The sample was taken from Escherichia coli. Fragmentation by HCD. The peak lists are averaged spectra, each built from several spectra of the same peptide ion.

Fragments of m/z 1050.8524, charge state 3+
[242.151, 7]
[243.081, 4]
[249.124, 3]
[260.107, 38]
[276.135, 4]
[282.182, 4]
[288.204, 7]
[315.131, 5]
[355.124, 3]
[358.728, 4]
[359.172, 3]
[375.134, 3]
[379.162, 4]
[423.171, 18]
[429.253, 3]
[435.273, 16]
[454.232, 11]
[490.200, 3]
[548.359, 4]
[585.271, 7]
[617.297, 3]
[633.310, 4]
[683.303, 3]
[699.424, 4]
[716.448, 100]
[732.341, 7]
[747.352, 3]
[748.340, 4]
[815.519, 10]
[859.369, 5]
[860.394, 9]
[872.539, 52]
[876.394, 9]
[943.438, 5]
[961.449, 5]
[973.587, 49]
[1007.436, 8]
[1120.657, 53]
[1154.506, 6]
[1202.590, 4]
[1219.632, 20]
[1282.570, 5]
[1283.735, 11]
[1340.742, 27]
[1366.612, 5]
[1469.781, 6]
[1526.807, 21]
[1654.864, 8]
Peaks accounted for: internal-LQ (242.151) | b2-NH3 (243.081) | internal-FT (249.124) | b2 (260.107) | internal-FQ (276.135) | internal-PAI (282.182) | y2 (288.204) | internal-QGE (315.131) | y6²⁺ (358.728) | internal-NEM (375.134) | b3 (423.171) | internal-PAIF (429.253) | y3 (435.273) | internal-PINE (454.232) | y4 (548.359) | internal-PINEM (585.271) | b5 (633.310) | y6-NH3 (699.424) | y6 (716.448) | internal-PINEMF (732.341) | b6 (747.352) | y7 (815.519) | b7-NH3 (859.369) | y8 (872.539) | b7 (876.394) | y9 (973.587) | b8 (1007.436) | y10 (1120.657) | b9 (1154.506) | b10 (1282.570) | y12 (1340.742) | y13 (1469.781) | y14 (1526.807) | y15 (1654.864)
Matches:
- MQYPINEMFQTLQGEGYFTGVPAIFIR (prob. 99%)
Modified residues: none
Formula: C146H216N34O40S2
Calculated mass: 3149.5354 Da
Share of listed intensity explained: 86%
Protein's organism: Escherichia coli
Stretches of unproven order: M1-Q2, P4-I5, T11-L12, G16-Y17, P22-A23, I26-R27